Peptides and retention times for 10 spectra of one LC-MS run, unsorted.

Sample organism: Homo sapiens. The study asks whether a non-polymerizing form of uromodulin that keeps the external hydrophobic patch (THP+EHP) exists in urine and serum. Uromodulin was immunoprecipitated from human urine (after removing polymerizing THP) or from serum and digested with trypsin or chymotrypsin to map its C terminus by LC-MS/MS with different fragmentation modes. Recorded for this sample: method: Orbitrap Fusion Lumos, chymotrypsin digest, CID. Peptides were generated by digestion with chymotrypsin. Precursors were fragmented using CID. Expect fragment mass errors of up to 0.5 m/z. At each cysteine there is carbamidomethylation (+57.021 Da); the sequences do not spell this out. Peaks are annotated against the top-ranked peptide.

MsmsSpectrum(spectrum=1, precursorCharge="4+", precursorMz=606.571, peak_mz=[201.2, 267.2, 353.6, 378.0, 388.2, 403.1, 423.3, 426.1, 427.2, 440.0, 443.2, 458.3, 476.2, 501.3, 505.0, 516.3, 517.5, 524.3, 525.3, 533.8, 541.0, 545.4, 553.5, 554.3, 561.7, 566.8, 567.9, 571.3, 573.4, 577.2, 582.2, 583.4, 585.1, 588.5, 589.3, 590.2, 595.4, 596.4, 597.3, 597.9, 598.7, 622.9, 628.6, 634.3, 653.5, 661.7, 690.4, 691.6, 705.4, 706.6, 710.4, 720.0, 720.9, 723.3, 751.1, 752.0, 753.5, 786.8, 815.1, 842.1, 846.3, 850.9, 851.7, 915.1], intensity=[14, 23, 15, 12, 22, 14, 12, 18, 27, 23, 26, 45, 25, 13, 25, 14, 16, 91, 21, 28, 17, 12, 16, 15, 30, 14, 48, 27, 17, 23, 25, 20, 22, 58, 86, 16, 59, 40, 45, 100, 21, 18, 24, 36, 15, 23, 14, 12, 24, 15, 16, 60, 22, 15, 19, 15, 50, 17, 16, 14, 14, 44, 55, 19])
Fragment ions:
267.2 y2 +TM[Oxidation]
423.3 y3 +R
524.3 y4 +T
595.4 y5 +A
723.3 y6 +Q
589.3 y15+++
201.2 b2 +SI
751.1 b13++
850.9 b15++ +AE
567.9 b15+++
915.1 b16++ +Q
720.0 b19+++ +ATR
753.5 b20+++ +T
705.4 y6-H2O
458.3 b12+++ or b8++
525.3 y4 M+1
Ranking:
1. SITVRTKKQELSEAEQATRTM[Oxidation] [almost certain, 99%]
Recorded at 19.0 min

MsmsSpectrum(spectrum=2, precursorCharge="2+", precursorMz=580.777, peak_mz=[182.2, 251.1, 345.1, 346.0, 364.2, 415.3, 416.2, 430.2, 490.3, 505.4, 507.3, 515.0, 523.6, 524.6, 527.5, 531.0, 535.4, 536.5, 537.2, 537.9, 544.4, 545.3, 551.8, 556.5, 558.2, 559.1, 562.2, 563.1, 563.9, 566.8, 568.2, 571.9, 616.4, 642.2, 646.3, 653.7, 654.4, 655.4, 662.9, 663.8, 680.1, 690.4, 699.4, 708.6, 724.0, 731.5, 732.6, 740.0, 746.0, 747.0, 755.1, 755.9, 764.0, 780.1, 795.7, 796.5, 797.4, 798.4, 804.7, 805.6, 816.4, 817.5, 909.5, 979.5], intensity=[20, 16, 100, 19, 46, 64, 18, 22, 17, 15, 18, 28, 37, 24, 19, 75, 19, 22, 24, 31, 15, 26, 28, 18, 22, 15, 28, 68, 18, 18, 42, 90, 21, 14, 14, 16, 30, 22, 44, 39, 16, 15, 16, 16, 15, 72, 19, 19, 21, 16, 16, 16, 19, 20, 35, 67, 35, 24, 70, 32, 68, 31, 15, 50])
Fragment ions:
182.2 y1 +Y
345.1 y2 +Y
616.4 y5 +TAV
731.5 y6 +D
430.2 b5
545.3 b6 +D
646.3 b7 +T
816.4 b9 +AV
979.5 b10 +Y
699.4 b8-H2O
571.9 precursor-H2O++
732.6 y6 M+1
817.5 b9 M+1
Ranking:
1. SVTAADTAVYY [almost certain, 99%]
Recorded at 58.6 min

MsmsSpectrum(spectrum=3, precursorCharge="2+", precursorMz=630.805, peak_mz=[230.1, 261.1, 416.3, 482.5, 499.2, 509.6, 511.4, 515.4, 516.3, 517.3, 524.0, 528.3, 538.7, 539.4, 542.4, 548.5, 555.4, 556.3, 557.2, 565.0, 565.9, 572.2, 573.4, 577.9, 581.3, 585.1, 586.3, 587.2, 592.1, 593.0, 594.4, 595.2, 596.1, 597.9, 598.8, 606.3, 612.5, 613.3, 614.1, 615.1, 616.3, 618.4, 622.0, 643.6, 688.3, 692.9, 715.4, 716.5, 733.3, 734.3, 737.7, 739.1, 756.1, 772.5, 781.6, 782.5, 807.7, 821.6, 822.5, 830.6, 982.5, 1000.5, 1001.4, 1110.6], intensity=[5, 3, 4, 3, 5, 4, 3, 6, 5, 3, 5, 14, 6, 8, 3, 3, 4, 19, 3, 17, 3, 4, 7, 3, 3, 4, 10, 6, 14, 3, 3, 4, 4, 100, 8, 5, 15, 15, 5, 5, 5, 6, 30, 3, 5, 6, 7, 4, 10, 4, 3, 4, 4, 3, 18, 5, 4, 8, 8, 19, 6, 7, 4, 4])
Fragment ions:
261.1 y2 +QN
528.3 y5 +PGL
688.3 y6 +C
573.4 b5
733.3 b6 +C
565.0 b10++
511.4 y5-NH3
556.3 b5-NH3
715.4 b6-H2O
982.5 b9-H2O
1110.6 b10-H2O
622.0 precursor-H2O++
557.2 b5-NH3 M+1
734.3 b6 M+1
Ranking:
1. ELSSRCPGLQN [almost certain, 99%]
Recorded at 17.8 min

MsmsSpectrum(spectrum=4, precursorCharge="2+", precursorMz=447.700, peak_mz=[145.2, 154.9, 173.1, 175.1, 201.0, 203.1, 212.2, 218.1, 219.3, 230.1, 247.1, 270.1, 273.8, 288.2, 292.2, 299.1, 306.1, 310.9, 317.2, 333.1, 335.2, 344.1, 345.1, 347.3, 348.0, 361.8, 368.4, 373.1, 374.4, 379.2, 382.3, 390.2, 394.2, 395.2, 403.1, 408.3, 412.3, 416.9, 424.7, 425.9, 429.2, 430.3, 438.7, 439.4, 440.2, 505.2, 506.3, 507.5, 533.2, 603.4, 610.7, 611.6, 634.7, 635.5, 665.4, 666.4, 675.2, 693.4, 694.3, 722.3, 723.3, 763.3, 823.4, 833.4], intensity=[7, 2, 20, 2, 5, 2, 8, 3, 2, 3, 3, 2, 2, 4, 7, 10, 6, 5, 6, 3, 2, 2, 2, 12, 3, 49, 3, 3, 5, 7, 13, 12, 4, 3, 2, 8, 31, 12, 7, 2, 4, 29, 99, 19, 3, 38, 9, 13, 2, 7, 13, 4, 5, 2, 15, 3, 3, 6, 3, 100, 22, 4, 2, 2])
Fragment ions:
292.2 y2 +CL
505.2 y4 +GR
665.4 y5 +C
722.3 y6 +G
361.8 y6++
823.4 y7 +T
412.3 y7++
173.1 b2 +AT
390.2 b4 +GC
603.4 b6 +GR
763.3 b7 +C
382.3 b7++
430.3 y3-H2O
212.2 b3-H2O
429.2 b5-H2O
145.2 a2
438.7 precursor-H2O++
506.3 y4 M+1
666.4 y5 M+1
723.3 y6 M+1
Ranking:
1. ATGCGRCL [almost certain, 99%]
Recorded at 7.0 min

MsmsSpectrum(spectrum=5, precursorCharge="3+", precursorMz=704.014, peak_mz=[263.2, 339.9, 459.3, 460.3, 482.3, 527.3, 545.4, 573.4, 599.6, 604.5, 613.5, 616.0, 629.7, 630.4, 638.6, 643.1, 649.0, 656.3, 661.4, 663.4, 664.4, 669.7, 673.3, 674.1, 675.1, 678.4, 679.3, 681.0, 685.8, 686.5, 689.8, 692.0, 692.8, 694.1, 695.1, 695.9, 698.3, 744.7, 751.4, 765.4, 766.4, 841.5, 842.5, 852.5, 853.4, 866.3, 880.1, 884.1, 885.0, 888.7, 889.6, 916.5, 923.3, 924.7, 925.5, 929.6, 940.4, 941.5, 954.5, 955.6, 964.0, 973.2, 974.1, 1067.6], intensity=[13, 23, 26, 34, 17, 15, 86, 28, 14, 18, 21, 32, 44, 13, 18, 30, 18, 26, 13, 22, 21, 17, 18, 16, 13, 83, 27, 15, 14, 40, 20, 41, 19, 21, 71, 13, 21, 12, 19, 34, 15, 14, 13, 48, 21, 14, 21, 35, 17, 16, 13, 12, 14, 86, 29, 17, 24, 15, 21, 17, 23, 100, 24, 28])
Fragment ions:
482.3 y4
678.4 y6 +PV
339.9 y6++
852.5 y8 +SS
695.1 y13++
744.7 y14++ +V
924.7 y17++ +ACE
263.2 b2 +VY
573.4 b10++
629.7 b11++ +L
673.3 b12++ +S
929.6 b17++
973.2 b18++ +S
661.4 y6-NH3
765.4 y7 or b14++
698.3 precursor-H2O+++
679.3 y6 M+1
853.4 y8 M+1
Ranking:
1. VYACEVTHQGLSSPVTKSF [almost certain, 99%]
Recorded at 55.9 min

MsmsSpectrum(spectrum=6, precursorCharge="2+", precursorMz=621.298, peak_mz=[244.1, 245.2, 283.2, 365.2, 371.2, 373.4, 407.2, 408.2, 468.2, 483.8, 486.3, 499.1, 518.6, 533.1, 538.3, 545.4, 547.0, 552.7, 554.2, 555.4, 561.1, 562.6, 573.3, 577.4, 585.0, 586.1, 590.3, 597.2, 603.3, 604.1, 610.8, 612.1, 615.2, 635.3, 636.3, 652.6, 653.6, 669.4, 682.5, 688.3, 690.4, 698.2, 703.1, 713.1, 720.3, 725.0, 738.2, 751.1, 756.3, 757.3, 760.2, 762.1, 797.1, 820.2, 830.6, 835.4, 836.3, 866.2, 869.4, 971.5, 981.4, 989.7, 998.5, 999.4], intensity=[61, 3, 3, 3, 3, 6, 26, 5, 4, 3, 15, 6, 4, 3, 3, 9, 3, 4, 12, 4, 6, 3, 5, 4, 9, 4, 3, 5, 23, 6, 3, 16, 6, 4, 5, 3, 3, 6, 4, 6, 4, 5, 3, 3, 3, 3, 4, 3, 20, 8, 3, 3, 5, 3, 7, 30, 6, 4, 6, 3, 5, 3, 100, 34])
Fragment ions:
244.1 y3 +PGA
407.2 y4 +Y
554.2 y5 +F
756.3 y7 +SD
869.4 y8 +I
486.3 b4
573.3 b5 +S
688.3 b6 +D
835.4 b7 +F
998.5 b8 +Y
468.2 b4-H2O
545.4 a5
612.1 precursor-H2O++
408.2 y4 M+1
757.3 y7 M+1
836.3 b7 M+1
999.4 b8 M+1
Ranking:
1. VCLISDFYPGA [almost certain, 99%]
Recorded at 119.0 min

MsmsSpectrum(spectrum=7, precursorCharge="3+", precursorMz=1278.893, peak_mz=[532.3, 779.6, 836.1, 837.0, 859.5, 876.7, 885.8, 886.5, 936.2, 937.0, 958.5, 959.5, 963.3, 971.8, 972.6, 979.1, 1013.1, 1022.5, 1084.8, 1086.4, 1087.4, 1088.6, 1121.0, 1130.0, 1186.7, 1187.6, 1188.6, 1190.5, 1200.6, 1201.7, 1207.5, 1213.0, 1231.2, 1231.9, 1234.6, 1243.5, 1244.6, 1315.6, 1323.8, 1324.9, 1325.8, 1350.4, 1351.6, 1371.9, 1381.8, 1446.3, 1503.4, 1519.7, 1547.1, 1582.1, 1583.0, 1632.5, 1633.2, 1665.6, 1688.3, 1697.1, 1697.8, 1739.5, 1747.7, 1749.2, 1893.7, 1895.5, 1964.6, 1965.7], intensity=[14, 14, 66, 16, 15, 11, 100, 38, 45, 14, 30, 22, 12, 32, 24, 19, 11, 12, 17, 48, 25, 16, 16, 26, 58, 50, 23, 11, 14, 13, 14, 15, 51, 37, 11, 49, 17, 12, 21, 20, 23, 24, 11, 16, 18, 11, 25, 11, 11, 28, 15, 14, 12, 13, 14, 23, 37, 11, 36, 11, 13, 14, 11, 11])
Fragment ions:
1190.5 y10
1350.4 y11 +C
1893.7 y16
1964.6 y17 +A
532.3 b4
859.5 b7 +PTE
958.5 b8 +V
1200.6 b10 +EL
1315.6 b11 +D
779.6 b13++ +NQ
836.1 b14++ +I
885.8 b15++ +V
936.2 b16++ +T
971.8 b17++ +A
1086.4 b19++ +TQ
1130.0 b20++ +S
1186.7 b21++ +N
1243.5 b22++ +I
1582.1 b28++
1632.5 b29++ +T
1697.1 b30++ +E
1747.7 b31++ +T
1013.1 b18-H2O++
1371.9 b24-H2O++
959.5 b8 M+1
1351.6 y11 M+1
1965.7 y17 M+1
Ranking:
1. KKCDPTEVELDNQIVTATQSNICDEDSATETCY [almost certain, 99%]
Recorded at 93.4 min

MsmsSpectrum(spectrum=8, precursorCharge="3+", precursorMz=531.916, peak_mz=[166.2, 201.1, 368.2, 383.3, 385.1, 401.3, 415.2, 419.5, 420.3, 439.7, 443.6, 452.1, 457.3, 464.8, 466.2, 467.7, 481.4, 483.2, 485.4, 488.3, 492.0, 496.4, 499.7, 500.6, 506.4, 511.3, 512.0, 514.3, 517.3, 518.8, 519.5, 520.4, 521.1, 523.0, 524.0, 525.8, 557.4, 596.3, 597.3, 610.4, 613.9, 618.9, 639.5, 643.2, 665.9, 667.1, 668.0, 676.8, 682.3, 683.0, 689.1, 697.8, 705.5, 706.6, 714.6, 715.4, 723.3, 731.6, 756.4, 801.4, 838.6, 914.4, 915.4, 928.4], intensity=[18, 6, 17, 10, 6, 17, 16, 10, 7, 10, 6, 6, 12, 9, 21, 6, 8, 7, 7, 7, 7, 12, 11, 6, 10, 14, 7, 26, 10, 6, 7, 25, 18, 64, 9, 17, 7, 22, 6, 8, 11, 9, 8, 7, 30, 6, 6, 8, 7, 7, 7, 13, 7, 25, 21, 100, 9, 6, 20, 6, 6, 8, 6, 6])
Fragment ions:
368.2 y3 +HVL
481.4 y4 +I
596.3 y5 +D
756.4 y6 +C
928.4 y8 +GD
464.8 y8++
723.3 b7
838.6 b8 +D
499.7 b9++ +C
557.4 b10++ +D
613.9 b11++ +I
682.3 b12++ +H
520.4 y9-H2O++ or b5-NH3
597.3 y5 M+1
Ranking:
1. TQHAVEGDCDIHVL [almost certain, 99%]
Recorded at 36.5 min

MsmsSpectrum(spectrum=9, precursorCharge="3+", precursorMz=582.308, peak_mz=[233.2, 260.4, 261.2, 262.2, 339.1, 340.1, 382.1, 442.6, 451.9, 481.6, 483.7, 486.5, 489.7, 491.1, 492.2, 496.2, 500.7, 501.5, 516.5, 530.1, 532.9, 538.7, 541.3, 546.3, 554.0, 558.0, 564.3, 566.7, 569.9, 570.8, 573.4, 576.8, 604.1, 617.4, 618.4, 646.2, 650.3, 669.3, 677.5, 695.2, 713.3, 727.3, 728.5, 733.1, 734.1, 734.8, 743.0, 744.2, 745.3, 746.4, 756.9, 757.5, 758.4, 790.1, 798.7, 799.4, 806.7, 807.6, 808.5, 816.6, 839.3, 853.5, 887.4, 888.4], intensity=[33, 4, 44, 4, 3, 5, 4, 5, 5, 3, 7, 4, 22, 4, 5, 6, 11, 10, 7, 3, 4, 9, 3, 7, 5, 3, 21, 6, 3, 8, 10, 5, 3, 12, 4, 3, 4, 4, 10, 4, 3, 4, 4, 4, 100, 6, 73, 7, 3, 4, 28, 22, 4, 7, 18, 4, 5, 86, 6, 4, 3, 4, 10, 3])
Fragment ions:
233.2 y2 +TL
546.3 y5 +NKA
617.4 y6 +A
743.0 y14++
261.2 b2 +LF
887.4 b8
500.7 b9++ +L
756.9 b14++
807.6 b15++ +T
734.1 y14-H2O++
798.7 b15-H2O++
618.4 y6 M+1
888.4 b8 M+1
Ranking:
1. LFPPSSEELQANKATL [almost certain, 99%]
Recorded at 74.5 min

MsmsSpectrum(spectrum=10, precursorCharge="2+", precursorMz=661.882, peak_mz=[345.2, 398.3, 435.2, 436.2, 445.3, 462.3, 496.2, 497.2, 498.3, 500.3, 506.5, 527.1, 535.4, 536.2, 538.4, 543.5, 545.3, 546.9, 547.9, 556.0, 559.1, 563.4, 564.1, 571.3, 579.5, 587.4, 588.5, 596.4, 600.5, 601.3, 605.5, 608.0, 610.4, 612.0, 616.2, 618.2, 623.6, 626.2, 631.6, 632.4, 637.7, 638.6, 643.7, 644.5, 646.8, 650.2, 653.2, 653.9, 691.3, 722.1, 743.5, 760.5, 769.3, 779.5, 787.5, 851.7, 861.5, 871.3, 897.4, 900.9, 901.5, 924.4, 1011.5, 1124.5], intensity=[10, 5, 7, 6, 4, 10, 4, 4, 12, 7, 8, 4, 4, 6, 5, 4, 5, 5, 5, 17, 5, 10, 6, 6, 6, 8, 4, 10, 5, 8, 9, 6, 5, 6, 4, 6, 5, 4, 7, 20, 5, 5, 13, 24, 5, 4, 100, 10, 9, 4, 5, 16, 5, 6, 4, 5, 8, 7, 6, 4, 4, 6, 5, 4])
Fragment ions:
462.3 y4
632.4 y6 +GI
760.5 y7 +Q
897.4 y8 +H
1011.5 y9 +N
506.5 y9++
556.0 y10++ +V
605.5 y11++ +V
563.4 b5
691.3 b6 +Q
861.5 b8 +GI
445.3 y4-NH3
743.5 y7-NH3
545.3 b5-H2O
398.3 a4
535.4 a5
596.4 b11++ or y11-H2O++
653.2 precursor-H2O++
Ranking:
1. IVVNHQGISSRL [almost certain, 99%]
Recorded at 27.2 min